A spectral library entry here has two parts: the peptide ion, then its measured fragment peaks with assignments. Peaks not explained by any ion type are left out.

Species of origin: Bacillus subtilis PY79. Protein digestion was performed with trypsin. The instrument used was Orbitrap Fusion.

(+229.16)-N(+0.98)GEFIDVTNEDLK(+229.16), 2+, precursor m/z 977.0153
<peaks>
120.081/3 immonium F
230.171/77 cleaved tag
334.140/3 internal GEF
345.198/100 b1
376.277/39 y1
402.219/6 b2
489.361/55 y2
503.268/12 a3
531.262/25 b3
604.388/15 y3
650.336/19 a4
678.331/26 b4
715.421/3 y4-H2O
733.430/7 y4
763.420/9 a5
791.414/14 b5
830.448/3 y5-NH3
847.473/11 y5
888.430/4 b6-H2O
906.442/67 b6
948.521/17 y6
1005.509/12 b7
1047.589/15 y7
1088.544/3 b8-H2O
1106.556/4 b8
1162.619/10 y8
1220.602/3 b9
1275.700/3 y9
1464.669/8 b11
1608.831/9 y12
1953.023/25 parent
</peaks>
Estimated probability: 99%

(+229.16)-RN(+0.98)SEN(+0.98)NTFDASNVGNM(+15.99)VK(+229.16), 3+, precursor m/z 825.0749
<peaks>
120.081/21 immonium F
230.171/79 cleaved tag
359.191/5 b4^2
376.277/77 y1
386.272/14 b1
416.706/15 b5^2
475.346/30 y2
484.273/10 b2-NH3
501.301/83 b2
558.384/29 y3-CH4SO
672.426/9 y4-CH4SO
729.450/34 y5-CH4SO
793.445/14 y5
814.389/5 b5-H2O
828.517/11 y6-CH4SO
832.408/5 b5
928.441/5 b6-H2O
1047.501/14 b7
1261.649/4 y10-H2O
1291.573/15 b9-H2O
1309.595/100 b9
1380.629/14 b10
1564.687/9 b12-NH3
1581.703/28 b12
</peaks>
Estimated probability: 85%
Alternatives: (+229.16)-RN(+0.98)SENN(+0.98)TFDASNVGNM(+15.99)VK(+229.16) (confidence 15%)

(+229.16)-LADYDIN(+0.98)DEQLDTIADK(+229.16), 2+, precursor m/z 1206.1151
<peaks>
136.076/10 immonium Y
229.118/4 internal DI
230.171/100 cleaved tag
231.062/2 internal N(+0.98)D
245.078/3 internal DE
279.098/3 internal DY
315.260/16 a1
330.168/2 internal LDT
343.255/29 b1
376.277/73 y1
386.297/6 a2
414.293/14 b2
465.164/3 internal ADYD
491.304/13 y2
529.320/66 b3
562.341/21 y3
664.387/5 a4
675.425/10 y4
692.383/13 b4
776.473/18 y5
807.410/72 b5
891.502/8 y6
920.496/9 b6
1004.583/6 y7
1035.520/14 b7
1150.550/14 b8
1261.696/4 y9
1279.592/9 b9
1407.651/4 b10
</peaks>
Estimated probability: 99%

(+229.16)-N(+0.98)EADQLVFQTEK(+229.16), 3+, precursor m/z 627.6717
<peaks>
102.055/6 immonium E
120.081/28 immonium F
230.170/73 cleaved tag
276.135/5 internal FQ
345.198/18 b1
376.276/92 y1
474.241/8 b2
487.309/8 y2-H2O
505.320/35 y2
545.278/13 b3
606.368/40 y3
660.306/42 b4
716.415/11 y4-H2O
717.404/13 y4-NH3
734.427/15 y4
760.370/11 a5
788.365/100 b5
863.484/9 y5-H2O
873.454/18 a6
881.495/28 y5
901.450/47 b6
972.528/6 a7
1000.519/15 b7
</peaks>
Estimated probability: 99%